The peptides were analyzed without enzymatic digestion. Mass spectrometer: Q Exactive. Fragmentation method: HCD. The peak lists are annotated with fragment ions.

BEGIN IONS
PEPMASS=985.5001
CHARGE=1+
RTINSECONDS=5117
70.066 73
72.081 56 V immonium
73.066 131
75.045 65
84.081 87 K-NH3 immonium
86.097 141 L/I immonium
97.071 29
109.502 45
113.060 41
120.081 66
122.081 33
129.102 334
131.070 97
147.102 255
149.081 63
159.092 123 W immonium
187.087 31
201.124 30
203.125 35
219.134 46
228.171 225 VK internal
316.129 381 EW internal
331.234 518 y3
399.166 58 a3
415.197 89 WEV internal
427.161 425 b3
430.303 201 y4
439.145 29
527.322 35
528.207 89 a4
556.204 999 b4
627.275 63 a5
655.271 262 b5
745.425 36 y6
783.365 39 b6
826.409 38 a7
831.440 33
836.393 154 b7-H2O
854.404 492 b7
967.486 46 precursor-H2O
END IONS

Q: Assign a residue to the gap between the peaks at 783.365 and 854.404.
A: The gap comes to 71.039. The residue that fits is alanine (A), residue mass 71.037.

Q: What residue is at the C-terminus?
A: L/I (leucine or isoleucine).

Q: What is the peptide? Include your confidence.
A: [-17.0265]-QEWEVKAL, probability 99%

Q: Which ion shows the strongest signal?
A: m/z: 556.204 | Ion: b4 | Description: the first 4 residues (QEWE), charge 1+